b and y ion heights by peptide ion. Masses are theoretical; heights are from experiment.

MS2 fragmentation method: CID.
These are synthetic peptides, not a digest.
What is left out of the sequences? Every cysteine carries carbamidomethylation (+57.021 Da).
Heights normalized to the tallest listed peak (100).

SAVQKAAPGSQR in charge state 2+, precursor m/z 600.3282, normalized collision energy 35
258.145 = 7 (b3),
293.171 = 3 (b6^2),
386.203 = 6 (b4),
390.210 = 1 (y3),
407.730 = 6 (y8^2),
447.231 = 5 (y4),
471.759 = 13 (y9^2),
514.298 = 9 (b5),
521.294 = 35 (y10^2),
544.284 = 83 (y5),
556.812 = 11 (y11^2),
585.336 = 29 (b6),
615.321 = 61 (y6),
656.373 = 31 (b7),
686.358 = 100 (y7),
753.425 = 20 (b8),
810.447 = 2 (b9),
814.453 = 39 (y8),
942.512 = 10 (y9),
1025.537 = 3 (b11)

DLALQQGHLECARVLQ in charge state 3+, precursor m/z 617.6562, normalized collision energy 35
229.118 = 10 (b2),
260.160 = 1 (y2),
300.155 = 13 (b3),
413.239 = 6 (b4),
515.330 = 1 (y4),
541.298 = 16 (b5),
553.285 = 4 (b10^2),
563.295 = 3 (y9^2),
586.367 = 2 (y5),
591.806 = 15 (y10^2),
633.301 = 1 (b11^2),
655.835 = 17 (y11^2),
669.357 = 4 (b6),
719.865 = 42 (y12^2),
746.398 = 7 (y6),
776.407 = 30 (y13^2),
796.404 = 8 (b14^2),
811.925 = 100 (y14^2),
852.946 = 40 (b15^2)

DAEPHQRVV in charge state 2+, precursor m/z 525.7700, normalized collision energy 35
187.071 = 9 (b2),
217.155 = 1 (y2),
316.114 = 5 (b3),
319.690 = 12 (y5^2),
368.217 = 100 (y6^2),
373.256 = 8 (y3),
417.696 = 17 (b7^2),
432.738 = 6 (y7^2),
467.230 = 41 (b8^2),
468.257 = 28 (y8^2),
501.314 = 22 (y4),
550.226 = 6 (b5),
638.373 = 5 (y5),
678.284 = 4 (b6),
735.426 = 39 (y6),
834.385 = 2 (b7),
864.469 = 1 (y7)

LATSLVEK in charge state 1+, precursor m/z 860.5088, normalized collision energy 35
276.155 = 12 (y2),
286.176 = 11 (b3),
373.208 = 29 (b4),
375.224 = 93 (y3),
486.292 = 63 (b5),
488.308 = 41 (y4),
575.340 = 57 (y5),
585.361 = 66 (b6),
676.388 = 100 (y6),
714.403 = 42 (b7),
747.425 = 16 (y7)

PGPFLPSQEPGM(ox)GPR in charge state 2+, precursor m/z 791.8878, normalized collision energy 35
399.203 = 9 (b4),
512.287 = 34 (b5),
592.790 = 2 (y11^2),
609.340 = 1 (b6),
630.303 = 13 (y6),
696.372 = 1 (b7),
714.851 = 12 (y13^2),
743.361 = 3 (y14^2),
824.430 = 2 (b8),
887.404 = 1 (y8),
953.473 = 9 (b9),
974.436 = 3 (y9),
1071.489 = 100 (y10),
1184.573 = 6 (y11)

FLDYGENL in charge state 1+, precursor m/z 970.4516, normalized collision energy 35
375.187 = 4 (y3),
376.187 = 19 (b3),
432.209 = 7 (y4),
539.250 = 14 (b4),
595.272 = 43 (y5),
596.271 = 18 (b5),
710.299 = 32 (y6),
725.314 = 100 (b6),
823.383 = 5 (y7),
839.357 = 82 (b7)

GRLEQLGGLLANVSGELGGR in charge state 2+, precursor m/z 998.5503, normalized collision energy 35
289.162 = 3 (y3),
327.214 = 4 (b3),
402.246 = 46 (y4),
456.257 = 32 (b4),
480.249 = 1 (y10^2),
519.309 = 1 (b10^2),
531.289 = 3 (y5),
536.791 = 2 (y11^2),
554.827 = 2 (b11^2),
584.315 = 13 (b5),
588.310 = 14 (y6),
593.333 = 2 (y12^2),
611.849 = 1 (b12^2),
621.844 = 2 (y13^2),
650.354 = 1 (y14^2),
661.383 = 5 (b13^2),
675.342 = 36 (y7),
697.399 = 16 (b6),
704.899 = 2 (b14^2),
706.896 = 2 (y15^2),
733.410 = 2 (b15^2),
754.421 = 13 (b7),
770.926 = 1 (y16^2),
774.410 = 20 (y8),
797.931 = 1 (b16^2),
811.442 = 12 (b8),
835.447 = 2 (y17^2),
854.473 = 5 (b17^2),
882.984 = 4 (b18^2),
888.453 = 36 (y9),
891.989 = 4 (y18^2),
911.495 = 3 (b19^2),
924.526 = 27 (b9),
959.490 = 63 (y10),
970.040 = 8 (y19^2),
1037.610 = 28 (b10),
1072.575 = 50 (y11),
1108.647 = 27 (b11),
1185.659 = 17 (y12),
1222.690 = 33 (b12),
1242.680 = 36 (y13),
1299.702 = 100 (y14),
1321.759 = 26 (b13),
1408.791 = 17 (b14),
1412.786 = 38 (y15),
1465.812 = 9 (b15),
1540.844 = 41 (y16),
1594.855 = 56 (b16),
1669.887 = 8 (y17),
1707.939 = 6 (b17),
1764.960 = 5 (b18),
1782.971 = 15 (y18),
1821.982 = 15 (b19)

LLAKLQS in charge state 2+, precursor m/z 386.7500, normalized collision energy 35
227.175 = 40 (b2),
298.213 = 2 (b3),
330.208 = 1 (y6^2),
334.229 = 6 (b6^2),
475.287 = 3 (y4),
539.392 = 3 (b5),
546.325 = 100 (y5),
659.409 = 6 (y6),
667.450 = 8 (b6)

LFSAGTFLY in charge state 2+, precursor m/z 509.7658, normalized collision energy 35
182.081 = 12 (y1),
295.165 = 6 (y2),
348.192 = 6 (b3),
419.229 = 100 (b4),
442.234 = 10 (y3),
476.250 = 4 (b5),
577.298 = 10 (b6),
600.303 = 4 (y5),
724.366 = 4 (b7),
837.451 = 12 (b8)